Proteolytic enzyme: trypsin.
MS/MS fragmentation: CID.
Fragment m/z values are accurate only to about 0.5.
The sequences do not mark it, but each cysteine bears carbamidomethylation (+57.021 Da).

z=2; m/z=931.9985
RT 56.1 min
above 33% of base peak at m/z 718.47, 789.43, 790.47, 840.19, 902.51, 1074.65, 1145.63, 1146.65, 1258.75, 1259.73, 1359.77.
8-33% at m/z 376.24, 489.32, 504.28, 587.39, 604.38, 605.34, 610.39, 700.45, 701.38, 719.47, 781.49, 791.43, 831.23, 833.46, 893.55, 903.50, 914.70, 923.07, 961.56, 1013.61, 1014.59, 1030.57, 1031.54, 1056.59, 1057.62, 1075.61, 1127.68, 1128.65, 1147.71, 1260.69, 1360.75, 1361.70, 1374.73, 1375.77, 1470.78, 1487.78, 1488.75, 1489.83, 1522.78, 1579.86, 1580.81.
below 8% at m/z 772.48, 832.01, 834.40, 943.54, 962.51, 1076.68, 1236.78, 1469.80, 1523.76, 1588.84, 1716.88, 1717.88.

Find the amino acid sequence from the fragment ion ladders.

A neutral mass of 1861.982 Da follows from the precursor at m/z 931.9985 with charge 2+.

y fragments, read from the C-terminus, starting with one water and one proton (19.018):
y(n) 376.24: +357.22 = an unread stretch
y(n) 489.32: +113.08 = L/I
y(n) 604.38: +115.06 = D
y(n) 789.43: +185.05 = a gap that may be A + N, or G + K/Q (this step gives no order)
y(n) 902.51: +113.08 = L/I
y(n) 1030.57: +128.06 = K/Q
y(n) 1145.63: +115.06 = D
y(n) 1258.75: +113.12 = L/I
y(n) 1359.77: +101.02 = T
y(n) 1522.78: +163.01 = Y
y(n) 1579.86: +57.08 = G
Remainder from the last y ion to MH+: 283.13 = a gap that may be P + W (this step gives no order)

b series, reading in from the N-terminus, initial value a proton (1.007):
b(n) 504.28: +503.27 = an unread stretch
b(n) 605.34: +101.06 = T
b(n) 833.46: +228.12 = a gap that may be D + L/I, or E + V, or M + P, or N + N (this step gives no order)
b(n) 961.56: +128.10 = K/Q
b(n) 1074.65: +113.09 = L/I
b(n) 1374.73: +300.08 = a gap that may be H + Y, or N + W (this step gives no order)
b(n) 1487.78: +113.05 = L/I
b(n) 1588.84: +101.06 = T
b(n) 1716.88: +128.04 = K/Q
Last b ion to whole peptide (MH+, less water): 128.10 = K/Q

These steps get as far as [283.13 Da]GYTLD(K/Q)L[185.05 Da]DLT(K/Q)(K/Q), leaving the gaps open. L = Leu or Ile.

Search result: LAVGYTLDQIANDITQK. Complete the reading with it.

The gap of 283.13 is LAV, calculated 283.190.
The gap of 185.05 is AN, calculated 185.080.
Whole peptide: calculated 1861.979 Da, measured 1861.982.

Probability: 99%
Peak identities:
| m/z | ion |
|---|---|
| 376.24 | y3 |
| 489.32 | y4 |
| 504.28 | b5 |
| 587.39 | b6-H2O or y5-NH3 |
| 604.38 | y5 |
| 605.34 | b6 |
| 700.45 | b7-H2O or y6-H2O |
| 718.47 | y6 or b7 |
| 772.48 | y7-NH3 |
| 781.49 | y14-H2O(2+) |
| 789.43 | y7 |
| 790.47 | y7 M+1 |
| 833.46 | b8 |
| 834.40 | b8 M+1 |
| 840.19 | y15(2+) |
| 902.51 | y8 |
| 903.50 | y8 M+1 |
| 923.07 | parent-H2O(2+) |
| 943.54 | b9-H2O |
| 961.56 | b9 |
| 962.51 | b9 M+1 |
| 1013.61 | y9-NH3 |
| 1030.57 | y9 |
| 1031.54 | y9 M+1 |
| 1056.59 | b10-H2O |
| 1074.65 | b10 |
| 1075.61 | b10 M+1 |
| 1127.68 | b11-H2O |
| 1145.63 | y10 |
| 1146.65 | y10 M+1 |
| 1258.75 | y11 |
| 1359.77 | y12 |
| 1360.75 | y12 M+1 |
| 1374.73 | b13 |
| 1375.77 | b13 M+1 |
| 1469.80 | b14-H2O |
| 1470.78 | b14-NH3 |
| 1487.78 | b14 |
| 1488.75 | b14 M+1 |
| 1522.78 | y13 |
| 1523.76 | y13 M+1 |
| 1579.86 | y14 |
| 1580.81 | y14 M+1 |
| 1588.84 | b15 |
| 1716.88 | b16 |
| 1717.88 | b16 M+1 |